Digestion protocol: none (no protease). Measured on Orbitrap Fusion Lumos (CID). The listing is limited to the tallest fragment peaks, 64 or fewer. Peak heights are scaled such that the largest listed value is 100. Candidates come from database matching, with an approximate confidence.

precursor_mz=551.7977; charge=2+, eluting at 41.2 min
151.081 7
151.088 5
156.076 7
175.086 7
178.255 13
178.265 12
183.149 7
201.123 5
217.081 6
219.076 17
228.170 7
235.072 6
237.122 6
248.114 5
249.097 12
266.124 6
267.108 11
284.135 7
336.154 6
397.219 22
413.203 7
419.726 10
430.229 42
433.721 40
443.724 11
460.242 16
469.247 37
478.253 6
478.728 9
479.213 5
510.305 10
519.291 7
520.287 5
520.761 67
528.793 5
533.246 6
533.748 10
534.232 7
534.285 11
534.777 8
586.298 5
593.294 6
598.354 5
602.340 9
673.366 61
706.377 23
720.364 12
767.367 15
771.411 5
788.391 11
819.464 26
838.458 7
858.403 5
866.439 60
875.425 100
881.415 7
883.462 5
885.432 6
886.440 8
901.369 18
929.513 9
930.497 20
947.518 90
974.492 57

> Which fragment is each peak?
y_1 (156.076) | y_2 (284.135) | y_3 (397.219) | y_4 (510.305) | y_5 (673.366) | y_6 (788.391) | y_7 (875.425) | y_8 (974.492) | b_2 (228.170) | b_4 (430.229) | b_5 (593.294) | b_6 (706.377) | b_7 (819.464) | b_8 (947.518) | y_2-H2O (266.124) | y_2-NH3 (267.108) | y_7-NH3 (858.403) | b_4-NH3 (413.203) | b_8-H2O (929.513) | b_8-NH3 (930.497) | internal SDYI (479.213)

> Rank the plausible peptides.
1) KVSDYILQH, 99%

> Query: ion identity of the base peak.
Ion y_7 is the peak at m/z 875.425: the last 7 residues (SDYILQH), charge 1+.

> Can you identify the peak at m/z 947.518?
Peak at m/z 947.518, assigned b_8: the first 8 residues (KVSDYILQ), charge 1+.

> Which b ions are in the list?
b2, b4, b5, b6, b7 and b8.